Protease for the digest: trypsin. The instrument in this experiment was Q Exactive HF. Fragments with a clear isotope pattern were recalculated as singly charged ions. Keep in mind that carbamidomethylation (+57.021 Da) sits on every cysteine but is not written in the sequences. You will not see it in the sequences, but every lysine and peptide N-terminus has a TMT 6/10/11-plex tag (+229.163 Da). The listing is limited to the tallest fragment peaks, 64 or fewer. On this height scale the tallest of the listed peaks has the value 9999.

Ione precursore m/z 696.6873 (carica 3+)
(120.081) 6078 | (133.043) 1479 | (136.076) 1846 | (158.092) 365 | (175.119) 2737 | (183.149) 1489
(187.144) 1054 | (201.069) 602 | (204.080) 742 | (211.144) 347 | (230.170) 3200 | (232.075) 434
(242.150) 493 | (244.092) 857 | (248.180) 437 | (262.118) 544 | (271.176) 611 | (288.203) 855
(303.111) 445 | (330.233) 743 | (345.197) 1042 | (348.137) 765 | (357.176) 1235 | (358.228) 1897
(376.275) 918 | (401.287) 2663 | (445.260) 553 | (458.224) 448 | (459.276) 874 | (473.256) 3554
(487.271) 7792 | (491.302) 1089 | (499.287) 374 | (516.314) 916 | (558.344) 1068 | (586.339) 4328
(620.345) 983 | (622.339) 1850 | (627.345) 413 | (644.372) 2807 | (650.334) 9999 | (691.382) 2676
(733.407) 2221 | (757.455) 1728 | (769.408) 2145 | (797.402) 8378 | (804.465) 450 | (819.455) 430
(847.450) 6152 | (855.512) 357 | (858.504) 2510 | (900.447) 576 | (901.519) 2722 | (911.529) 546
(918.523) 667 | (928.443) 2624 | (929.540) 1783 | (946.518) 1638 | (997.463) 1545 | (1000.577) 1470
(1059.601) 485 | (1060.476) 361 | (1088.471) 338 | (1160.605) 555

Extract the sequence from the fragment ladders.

Neutral mass 2087.040 Da (precursor m/z 696.6873, 3+).

Reading the y ions from the C-terminus, with water plus a proton (19.018) as the start:
y1 175.119: +156.101 = R
y2 288.203: +113.084 = L/I
y3 401.287: +113.084 = L/I
y4 516.314: +115.027 = D
y5 644.372: +128.058 = Q
y6 757.455: +113.083 = L/I
y7 858.504: +101.049 = T
y8 929.540: +71.036 = A
y9 1000.577: +71.037 = A
y10 1160.605: +160.028 = C(+57.02)
How far from the last y ion to MH+? 927.44 = an unresolved gap

The b series goes from the N-terminus, and its starting value is a proton (1.007):
b1 358.228: +357.221 = Q with the terminal +229.16
b2 487.271: +129.043 = E
b3 650.334: +163.063 = Y
b4 797.402: +147.068 = F
b5 928.443: +131.041 = M
b6 1088.471: +160.028 = C(+57.02)

The sequence assigned to this spectrum is QEYFMCAATLQDIIR, and its computed mass is 2087.038 Da. The masses do not tell L from I, so that choice is not read from the ladders.

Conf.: 99%
What each peak is: imm. F = 120.081; imm. C(cam) = 133.043; imm. Y = 136.076; y1-NH3 = 158.092; y1 = 175.119; internal CA-CO = 204.080; tag ion = 230.170; internal CA = 232.075; internal LQ = 242.150; internal QD = 244.092; y2-NH3 = 271.176; y2 = 288.203; internal CAA = 303.111; a1 = 330.233; internal LQD = 357.176; b1 = 358.228; y3 = 401.287; internal TLQD = 458.224; a2 = 459.276; b2 = 487.271; y4-NH3 = 499.287; y4 = 516.314; a3 = 622.339; y5-NH3 = 627.345; y5 = 644.372; b3 = 650.334; y6 = 757.455; a4 = 769.408; b4 = 797.402; y7 = 858.504; a5 = 900.447; y8-H2O = 911.529; b5 = 928.443; y8 = 929.540; y9 = 1000.577; a6 = 1060.476; b6 = 1088.471; y10 = 1160.605